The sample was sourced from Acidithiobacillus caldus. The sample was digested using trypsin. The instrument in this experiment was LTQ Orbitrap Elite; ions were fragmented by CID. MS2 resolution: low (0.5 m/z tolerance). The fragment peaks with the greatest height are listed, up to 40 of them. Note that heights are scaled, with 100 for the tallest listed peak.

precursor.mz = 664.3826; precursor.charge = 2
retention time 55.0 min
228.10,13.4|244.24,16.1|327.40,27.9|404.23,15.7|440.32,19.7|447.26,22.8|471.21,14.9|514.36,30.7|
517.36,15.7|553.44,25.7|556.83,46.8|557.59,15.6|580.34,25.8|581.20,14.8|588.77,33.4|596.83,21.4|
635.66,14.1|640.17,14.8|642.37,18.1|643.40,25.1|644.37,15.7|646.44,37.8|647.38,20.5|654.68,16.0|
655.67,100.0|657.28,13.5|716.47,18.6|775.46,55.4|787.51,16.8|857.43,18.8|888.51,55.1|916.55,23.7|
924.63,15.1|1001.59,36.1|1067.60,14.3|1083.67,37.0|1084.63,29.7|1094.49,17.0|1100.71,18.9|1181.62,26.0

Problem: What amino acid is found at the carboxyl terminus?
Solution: It is lysine (K).

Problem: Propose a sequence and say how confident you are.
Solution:
1. INVLLEEIQEK (0.99)

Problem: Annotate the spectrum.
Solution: 228.10 (b2), 327.40 (b3), 404.23 (y3), 440.32 (b4), 517.36 (y4), 553.44 (b5), 646.44 (y5), 647.38 (y5 isotope), 655.67 (precursor-H2O^2), 775.46 (y6), 888.51 (y7), 924.63 (b8), 1001.59 (y8), 1083.67 (y9-NH3), 1084.63 (y9-NH3 isotope), 1100.71 (y9), 1181.62 (b10)